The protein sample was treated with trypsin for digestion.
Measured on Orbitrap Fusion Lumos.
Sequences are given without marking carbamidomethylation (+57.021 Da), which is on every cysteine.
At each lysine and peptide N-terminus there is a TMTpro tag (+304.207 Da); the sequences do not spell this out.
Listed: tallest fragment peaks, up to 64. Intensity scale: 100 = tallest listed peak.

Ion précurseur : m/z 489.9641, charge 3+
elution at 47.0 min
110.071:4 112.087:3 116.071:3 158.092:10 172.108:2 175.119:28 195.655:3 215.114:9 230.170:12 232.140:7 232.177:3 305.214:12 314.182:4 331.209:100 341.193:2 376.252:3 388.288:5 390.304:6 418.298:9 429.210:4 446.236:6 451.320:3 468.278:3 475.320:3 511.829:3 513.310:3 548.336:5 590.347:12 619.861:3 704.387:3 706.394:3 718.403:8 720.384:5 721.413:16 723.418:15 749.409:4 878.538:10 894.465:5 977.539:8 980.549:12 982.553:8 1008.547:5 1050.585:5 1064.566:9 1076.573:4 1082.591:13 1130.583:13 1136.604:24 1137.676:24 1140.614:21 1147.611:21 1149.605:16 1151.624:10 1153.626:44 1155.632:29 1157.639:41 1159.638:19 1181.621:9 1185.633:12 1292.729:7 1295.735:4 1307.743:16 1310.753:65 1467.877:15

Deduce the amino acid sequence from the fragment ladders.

The precursor is at m/z 489.9641, its charge is 3+, and its neutral mass is 1466.870 Da.

From the C-terminus, the y series, with water plus one proton (19.018) as its origin:
y1 175.119: +156.101 = R
y2 232.140: +57.021 = G
y3 331.209: +99.069 = V
y4 446.236: +115.027 = D
y5 878.538: +432.302 = K(+304.21)
y7 1050.585: +172.047 = possibly D + G (order not shown)
Difference between MH+ and the last y ion: 417.29 = L/I with the terminal +304.21

The b series goes from the N-terminus, and its starting value is a proton (1.007):
b1 418.298: +417.291 = L/I with the terminal +304.21
b2 475.320: +57.022 = G
b3 590.347: +115.027 = D
b5 1137.676: +547.329 = possibly D + K(+304.21) (order not shown)
Remainder from the last b ion to MH+ minus water: 312.19 = a gap consistent with R + R

The peptide comes out as IGDKDVGR, calculated mass 1466.870 Da. The steps do not tell L from I, so the letters chosen there are not shown by the ladders.

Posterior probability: 0.99
Ion assignments: {"imm. R-NH3": 112.087, "y1-NH3": 158.092, "y1": 175.119, "y2-NH3": 215.114, "y2": 232.140, "tag ion": 305.214, "y3-NH3": 314.182, "y3": 331.209, "a1": 390.304, "b1": 418.298, "y4-NH3": 429.210, "y4": 446.236, "b2": 475.320, "b4++": 511.829, "b3": 590.347, "internal GDKD": 720.384, "y5": 878.538, "y7": 1050.585, "b5": 1137.676, "precursor": 1467.877}